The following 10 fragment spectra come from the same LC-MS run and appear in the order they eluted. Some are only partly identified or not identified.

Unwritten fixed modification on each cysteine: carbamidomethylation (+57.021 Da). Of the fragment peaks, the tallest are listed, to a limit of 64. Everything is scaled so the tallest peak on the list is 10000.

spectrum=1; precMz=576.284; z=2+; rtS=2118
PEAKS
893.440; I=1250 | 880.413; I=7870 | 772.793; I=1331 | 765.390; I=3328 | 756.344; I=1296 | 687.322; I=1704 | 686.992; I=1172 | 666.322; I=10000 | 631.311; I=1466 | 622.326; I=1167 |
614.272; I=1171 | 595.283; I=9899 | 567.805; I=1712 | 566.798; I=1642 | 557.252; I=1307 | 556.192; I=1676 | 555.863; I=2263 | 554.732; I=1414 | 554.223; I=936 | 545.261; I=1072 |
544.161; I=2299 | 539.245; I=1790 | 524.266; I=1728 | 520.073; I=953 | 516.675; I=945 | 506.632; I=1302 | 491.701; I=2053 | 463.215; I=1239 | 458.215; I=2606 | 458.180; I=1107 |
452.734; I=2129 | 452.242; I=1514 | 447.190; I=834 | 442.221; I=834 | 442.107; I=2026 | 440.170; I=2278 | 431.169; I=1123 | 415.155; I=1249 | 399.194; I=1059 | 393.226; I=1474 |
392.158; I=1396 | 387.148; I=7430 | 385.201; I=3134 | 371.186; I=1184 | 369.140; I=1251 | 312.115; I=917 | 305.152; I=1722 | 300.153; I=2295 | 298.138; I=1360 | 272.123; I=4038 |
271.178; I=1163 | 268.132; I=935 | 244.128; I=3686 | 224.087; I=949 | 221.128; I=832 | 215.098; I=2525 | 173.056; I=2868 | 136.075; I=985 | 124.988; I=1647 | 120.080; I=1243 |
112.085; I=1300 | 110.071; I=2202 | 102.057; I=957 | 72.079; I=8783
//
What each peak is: no ion series assigned
Candidate: no peptide assigned

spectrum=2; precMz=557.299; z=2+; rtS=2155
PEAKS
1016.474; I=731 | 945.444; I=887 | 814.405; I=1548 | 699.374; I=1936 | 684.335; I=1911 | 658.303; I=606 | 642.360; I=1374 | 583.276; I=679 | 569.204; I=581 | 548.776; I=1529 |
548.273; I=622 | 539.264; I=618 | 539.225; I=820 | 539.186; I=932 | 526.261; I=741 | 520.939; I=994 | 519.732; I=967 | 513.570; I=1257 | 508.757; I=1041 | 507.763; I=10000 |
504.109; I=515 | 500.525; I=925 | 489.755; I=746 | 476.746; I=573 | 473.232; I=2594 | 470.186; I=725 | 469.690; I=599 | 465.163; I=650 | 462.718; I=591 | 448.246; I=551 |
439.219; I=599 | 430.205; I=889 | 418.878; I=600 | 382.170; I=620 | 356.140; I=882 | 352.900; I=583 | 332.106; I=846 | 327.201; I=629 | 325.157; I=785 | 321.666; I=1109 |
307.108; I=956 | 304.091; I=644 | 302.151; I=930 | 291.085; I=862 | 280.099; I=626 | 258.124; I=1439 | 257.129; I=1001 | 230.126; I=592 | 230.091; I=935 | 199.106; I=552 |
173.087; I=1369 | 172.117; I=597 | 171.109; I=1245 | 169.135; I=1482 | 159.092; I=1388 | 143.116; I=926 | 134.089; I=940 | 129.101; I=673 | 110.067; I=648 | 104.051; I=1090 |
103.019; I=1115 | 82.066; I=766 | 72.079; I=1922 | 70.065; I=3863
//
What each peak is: 70.065 (immonium P), 72.079 (immonium V), 169.135 (a2), 327.201 (int NLV), 470.186 (int PEEN), 507.763 (y9++), 548.776 (prec-NH3++), 583.276 (int PEENL), 642.360 (y6-NH3)
Candidate: VPEENLVGTR
Chance of being right: 30%
Lower-ranked matches: none

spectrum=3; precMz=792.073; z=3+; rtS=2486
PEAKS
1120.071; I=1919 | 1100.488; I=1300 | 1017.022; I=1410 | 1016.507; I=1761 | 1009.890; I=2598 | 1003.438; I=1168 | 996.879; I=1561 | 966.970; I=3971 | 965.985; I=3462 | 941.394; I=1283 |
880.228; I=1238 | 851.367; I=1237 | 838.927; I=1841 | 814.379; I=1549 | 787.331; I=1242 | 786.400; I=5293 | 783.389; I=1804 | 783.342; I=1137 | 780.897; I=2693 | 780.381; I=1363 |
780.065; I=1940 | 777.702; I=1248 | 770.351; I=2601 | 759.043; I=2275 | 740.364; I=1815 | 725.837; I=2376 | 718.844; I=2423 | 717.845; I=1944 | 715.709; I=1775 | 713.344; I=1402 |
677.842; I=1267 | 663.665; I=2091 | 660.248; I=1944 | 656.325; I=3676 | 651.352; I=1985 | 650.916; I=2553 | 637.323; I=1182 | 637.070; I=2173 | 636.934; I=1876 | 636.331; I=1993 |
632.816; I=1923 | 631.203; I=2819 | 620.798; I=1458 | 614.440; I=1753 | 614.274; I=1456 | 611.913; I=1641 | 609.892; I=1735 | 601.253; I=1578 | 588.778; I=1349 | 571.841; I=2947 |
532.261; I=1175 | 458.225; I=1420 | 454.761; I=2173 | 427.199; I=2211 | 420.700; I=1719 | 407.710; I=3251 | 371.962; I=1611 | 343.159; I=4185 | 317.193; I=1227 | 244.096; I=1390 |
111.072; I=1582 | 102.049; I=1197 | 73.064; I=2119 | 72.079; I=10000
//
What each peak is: 72.079 (immonium V), 317.193 (y3), 343.159 (b4), 407.710 (y8++), 458.225 (y9++), 620.798 (y12++), 636.331 (b13++), 656.325 (y13++), 677.842 (b14-H2O++), 759.043 (y23+++), 780.897 (b16++), 786.400 (prec-NH3+++), 965.985 (y19++), 1016.507 (y20++)
Candidate: VGGETGAQIHIAHTSTPEGVDAAR
Chance of being right: 90%
Lower-ranked matches: none
Protein's organism: Haloferax mediterranei

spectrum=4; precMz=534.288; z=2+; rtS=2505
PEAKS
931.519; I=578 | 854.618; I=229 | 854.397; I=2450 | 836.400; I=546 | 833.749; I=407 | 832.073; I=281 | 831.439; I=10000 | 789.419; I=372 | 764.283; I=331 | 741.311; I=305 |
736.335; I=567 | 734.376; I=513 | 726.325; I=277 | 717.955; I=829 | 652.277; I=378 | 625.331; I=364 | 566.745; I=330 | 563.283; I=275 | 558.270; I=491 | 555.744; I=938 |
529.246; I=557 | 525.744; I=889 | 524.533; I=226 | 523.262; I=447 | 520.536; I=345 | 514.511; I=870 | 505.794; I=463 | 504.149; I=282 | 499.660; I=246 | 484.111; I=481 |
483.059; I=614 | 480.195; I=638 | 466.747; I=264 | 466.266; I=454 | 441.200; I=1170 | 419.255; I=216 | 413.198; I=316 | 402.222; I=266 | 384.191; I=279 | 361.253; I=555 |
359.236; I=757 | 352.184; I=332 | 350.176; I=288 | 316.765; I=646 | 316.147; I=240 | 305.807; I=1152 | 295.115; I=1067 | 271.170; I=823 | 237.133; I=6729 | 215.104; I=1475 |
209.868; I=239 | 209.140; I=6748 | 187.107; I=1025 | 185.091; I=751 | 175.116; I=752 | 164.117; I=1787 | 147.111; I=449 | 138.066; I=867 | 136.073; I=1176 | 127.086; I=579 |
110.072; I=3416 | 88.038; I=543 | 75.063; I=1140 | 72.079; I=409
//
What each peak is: no ion series assigned
Candidate: unknown

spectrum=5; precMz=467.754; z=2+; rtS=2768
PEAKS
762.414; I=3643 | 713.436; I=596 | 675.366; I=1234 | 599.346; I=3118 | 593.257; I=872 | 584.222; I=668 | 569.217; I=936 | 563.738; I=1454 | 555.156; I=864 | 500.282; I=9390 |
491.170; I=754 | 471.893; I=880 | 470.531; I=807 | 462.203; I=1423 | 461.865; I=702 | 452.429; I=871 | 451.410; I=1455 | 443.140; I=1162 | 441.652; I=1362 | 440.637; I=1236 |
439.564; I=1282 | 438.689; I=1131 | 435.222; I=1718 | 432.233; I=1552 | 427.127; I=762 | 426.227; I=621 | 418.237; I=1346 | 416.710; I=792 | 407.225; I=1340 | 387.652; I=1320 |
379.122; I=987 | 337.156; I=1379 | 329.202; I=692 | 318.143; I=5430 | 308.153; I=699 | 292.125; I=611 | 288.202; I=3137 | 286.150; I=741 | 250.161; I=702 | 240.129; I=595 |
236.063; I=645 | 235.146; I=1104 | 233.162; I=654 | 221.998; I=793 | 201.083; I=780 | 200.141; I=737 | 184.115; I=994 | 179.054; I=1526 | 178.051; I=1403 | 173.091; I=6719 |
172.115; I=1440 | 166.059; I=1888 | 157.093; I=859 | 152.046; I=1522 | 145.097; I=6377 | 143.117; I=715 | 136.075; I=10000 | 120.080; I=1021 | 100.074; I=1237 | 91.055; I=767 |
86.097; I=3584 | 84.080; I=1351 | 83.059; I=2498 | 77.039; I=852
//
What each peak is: 86.097 (immonium L/I), 136.075 (immonium Y), 145.097 (a2), 173.091 (b2), 288.202 (y2), 318.143 (b3-H2O), 407.225 (a4), 432.233 (y7++), 435.222 (b4), 500.282 (y4), 599.346 (y5), 762.414 (y6)
Candidate: ATYVPDLR
Chance of being right: 98%
Lower-ranked matches: none
Protein's organism: Haloferax mediterranei

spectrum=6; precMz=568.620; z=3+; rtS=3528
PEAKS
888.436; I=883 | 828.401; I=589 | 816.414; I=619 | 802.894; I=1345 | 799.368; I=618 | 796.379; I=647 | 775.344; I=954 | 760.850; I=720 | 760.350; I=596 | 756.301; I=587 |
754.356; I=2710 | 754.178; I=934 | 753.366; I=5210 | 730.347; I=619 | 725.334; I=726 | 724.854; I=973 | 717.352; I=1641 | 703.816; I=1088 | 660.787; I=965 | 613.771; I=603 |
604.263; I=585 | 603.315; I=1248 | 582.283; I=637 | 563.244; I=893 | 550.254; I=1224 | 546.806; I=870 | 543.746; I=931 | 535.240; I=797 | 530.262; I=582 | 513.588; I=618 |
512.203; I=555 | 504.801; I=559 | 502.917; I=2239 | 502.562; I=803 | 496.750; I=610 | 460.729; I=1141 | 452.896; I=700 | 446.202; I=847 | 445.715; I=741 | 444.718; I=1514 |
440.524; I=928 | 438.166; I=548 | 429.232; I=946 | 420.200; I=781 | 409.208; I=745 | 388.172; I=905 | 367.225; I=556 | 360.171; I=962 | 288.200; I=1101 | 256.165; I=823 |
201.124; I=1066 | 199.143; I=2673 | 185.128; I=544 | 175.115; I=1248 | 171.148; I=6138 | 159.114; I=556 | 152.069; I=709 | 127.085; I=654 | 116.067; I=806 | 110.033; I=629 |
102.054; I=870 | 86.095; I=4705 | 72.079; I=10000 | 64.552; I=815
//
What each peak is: 86.095 (immonium L/I), 185.128 (b2), 445.715 (y8++), 703.816 (y14++), 760.350 (y15++), 760.850 (y15++ iso1)
Candidate: LALSLDGGSASAHDSFR
Chance of being right: 35%
Lower-ranked matches: none

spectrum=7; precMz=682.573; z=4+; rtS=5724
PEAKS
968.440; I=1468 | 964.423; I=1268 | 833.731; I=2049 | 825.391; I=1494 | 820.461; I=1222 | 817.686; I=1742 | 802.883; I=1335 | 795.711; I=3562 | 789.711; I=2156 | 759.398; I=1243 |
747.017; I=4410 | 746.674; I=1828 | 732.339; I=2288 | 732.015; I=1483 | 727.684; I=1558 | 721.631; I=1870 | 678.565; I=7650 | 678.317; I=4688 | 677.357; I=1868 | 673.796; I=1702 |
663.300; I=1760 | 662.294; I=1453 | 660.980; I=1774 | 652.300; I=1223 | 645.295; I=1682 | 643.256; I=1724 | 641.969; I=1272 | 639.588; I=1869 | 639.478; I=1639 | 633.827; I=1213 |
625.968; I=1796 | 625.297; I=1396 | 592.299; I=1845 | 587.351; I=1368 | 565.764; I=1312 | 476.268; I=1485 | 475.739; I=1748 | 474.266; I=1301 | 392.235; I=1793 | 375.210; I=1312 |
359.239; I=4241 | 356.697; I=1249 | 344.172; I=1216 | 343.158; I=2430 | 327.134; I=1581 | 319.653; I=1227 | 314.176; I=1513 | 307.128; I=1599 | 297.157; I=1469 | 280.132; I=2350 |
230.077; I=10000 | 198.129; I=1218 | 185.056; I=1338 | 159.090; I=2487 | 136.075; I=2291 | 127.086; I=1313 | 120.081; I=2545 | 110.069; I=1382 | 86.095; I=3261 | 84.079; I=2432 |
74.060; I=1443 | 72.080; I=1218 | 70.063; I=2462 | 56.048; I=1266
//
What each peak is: no ion series assigned
Candidate: no peptide assigned

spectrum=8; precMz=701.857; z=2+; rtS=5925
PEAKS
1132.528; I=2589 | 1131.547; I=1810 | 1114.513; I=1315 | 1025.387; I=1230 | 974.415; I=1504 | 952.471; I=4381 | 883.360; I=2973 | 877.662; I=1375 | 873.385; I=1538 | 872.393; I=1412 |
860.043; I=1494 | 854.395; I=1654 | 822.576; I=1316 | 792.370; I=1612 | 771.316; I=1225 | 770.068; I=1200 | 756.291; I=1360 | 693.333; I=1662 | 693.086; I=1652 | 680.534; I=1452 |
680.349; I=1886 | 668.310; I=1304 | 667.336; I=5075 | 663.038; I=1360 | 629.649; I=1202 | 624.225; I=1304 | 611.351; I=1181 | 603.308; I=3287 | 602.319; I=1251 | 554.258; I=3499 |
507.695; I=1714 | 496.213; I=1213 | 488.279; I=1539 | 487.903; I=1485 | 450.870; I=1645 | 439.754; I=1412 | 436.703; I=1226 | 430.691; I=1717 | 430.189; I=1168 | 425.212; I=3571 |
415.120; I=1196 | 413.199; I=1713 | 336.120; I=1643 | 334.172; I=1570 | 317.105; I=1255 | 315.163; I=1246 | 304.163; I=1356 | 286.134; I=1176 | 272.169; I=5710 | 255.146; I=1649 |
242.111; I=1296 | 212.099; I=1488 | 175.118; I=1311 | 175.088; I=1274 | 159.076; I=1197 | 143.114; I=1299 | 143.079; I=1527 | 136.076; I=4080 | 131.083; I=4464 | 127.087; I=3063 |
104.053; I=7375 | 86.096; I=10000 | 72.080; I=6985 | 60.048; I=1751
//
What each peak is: no ion series assigned
Candidate: unassigned

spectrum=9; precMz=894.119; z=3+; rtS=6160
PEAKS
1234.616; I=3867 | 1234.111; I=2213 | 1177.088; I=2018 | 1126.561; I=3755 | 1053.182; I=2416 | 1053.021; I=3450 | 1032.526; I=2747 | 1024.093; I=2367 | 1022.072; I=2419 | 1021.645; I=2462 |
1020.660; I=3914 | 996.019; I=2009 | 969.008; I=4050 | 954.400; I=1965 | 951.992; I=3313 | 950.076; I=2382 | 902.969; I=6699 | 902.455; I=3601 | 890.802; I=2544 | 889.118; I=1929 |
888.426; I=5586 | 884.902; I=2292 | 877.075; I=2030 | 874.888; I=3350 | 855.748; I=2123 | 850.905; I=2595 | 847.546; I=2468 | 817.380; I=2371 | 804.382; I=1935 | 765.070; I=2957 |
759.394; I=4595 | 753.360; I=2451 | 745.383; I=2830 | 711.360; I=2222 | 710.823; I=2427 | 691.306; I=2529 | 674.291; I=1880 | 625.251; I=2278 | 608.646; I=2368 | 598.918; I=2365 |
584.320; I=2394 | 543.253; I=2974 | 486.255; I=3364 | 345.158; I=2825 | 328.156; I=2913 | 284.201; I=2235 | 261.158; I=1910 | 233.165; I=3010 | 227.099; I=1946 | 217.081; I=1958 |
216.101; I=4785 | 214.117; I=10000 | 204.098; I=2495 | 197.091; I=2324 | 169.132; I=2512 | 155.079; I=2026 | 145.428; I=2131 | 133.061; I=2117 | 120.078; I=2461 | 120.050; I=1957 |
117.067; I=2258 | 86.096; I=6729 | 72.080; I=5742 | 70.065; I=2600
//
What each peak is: 72.080 (immonium V), 86.096 (immonium L/I), 120.078 (immonium F), 197.091 (b2-NH3), 214.117 (b2), 328.156 (b3), 674.291 (b6-NH3), 691.306 (b6), 888.426 (prec-NH3+++), 902.455 (y15++), 951.992 (y16++), 1053.021 (y18++), 1126.561 (y19++), 1177.088 (y20++), 1234.111 (y21++), 1234.616 (y21++ iso1)
Candidate: VNNTFDSVLNTVWEDNLKEVSTR
Chance of being right: 90%
Lower-ranked matches: none
Protein's organism: Haloferax mediterranei

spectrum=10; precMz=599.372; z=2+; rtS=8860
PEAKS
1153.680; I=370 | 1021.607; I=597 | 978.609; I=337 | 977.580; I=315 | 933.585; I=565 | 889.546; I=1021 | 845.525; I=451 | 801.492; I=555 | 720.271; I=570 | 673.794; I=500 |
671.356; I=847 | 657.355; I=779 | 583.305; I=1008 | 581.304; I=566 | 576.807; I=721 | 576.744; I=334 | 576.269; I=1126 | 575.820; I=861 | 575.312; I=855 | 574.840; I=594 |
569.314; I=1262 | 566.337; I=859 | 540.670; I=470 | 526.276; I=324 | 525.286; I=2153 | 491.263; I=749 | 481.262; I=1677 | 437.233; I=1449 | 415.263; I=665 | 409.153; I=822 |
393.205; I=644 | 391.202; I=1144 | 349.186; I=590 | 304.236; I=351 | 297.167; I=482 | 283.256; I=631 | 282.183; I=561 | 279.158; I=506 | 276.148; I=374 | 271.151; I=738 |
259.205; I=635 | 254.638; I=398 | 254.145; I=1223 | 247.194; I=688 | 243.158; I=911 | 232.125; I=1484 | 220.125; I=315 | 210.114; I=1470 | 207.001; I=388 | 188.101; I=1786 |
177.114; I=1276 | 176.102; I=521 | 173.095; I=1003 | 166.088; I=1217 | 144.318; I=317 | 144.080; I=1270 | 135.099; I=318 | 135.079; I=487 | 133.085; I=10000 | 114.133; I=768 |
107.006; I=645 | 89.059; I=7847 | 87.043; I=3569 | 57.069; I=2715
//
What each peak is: no ion series assigned
Candidate: unassigned

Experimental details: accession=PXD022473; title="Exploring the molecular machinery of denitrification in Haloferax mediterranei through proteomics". The biological source of the sample is Haloferax mediterranei ATCC 33500. Protease used: trypsin. Precursor fragmentation: CID.